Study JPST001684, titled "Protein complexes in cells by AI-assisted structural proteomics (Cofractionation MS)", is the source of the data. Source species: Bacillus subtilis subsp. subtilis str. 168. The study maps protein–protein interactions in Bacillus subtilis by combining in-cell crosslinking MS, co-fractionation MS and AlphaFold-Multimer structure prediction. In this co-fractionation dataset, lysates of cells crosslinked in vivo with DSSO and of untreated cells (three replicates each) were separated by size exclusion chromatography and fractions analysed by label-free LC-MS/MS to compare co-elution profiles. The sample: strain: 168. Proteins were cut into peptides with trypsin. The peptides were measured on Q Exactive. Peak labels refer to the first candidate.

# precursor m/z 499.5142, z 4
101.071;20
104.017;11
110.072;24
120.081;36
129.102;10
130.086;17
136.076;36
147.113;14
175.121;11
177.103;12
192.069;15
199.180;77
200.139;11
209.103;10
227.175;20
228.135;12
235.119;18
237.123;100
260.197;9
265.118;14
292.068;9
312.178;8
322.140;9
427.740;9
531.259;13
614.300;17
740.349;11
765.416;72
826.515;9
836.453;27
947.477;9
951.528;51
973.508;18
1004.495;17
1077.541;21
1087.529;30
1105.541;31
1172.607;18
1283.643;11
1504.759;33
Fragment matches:
237.123  internal TY-CO
199.180  a2
765.416  y6
120.081  immonium F
136.076  immonium Y
1504.759  y14
836.453  y7
110.072  immonium H
227.175  b2
101.071  immonium Q
973.508  y8
1172.607  y11
265.118  internal TY
175.121  y1
1283.643  y12-NH3
209.103  internal AH
322.140  internal TYG
312.178  y2
ID: IITYGFQGAAHAPGWLHR [90%]
Modified residues: none; Molecular formula: C94H135N27O22; Error: +0.1 ppm; Matched intensity: 60%; Bonds covered: 8 of 17; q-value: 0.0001; Observed mass: 1994.028 Da; Order taken from the database: T3-Y4, G5-Q7, G8-A10, P13-L16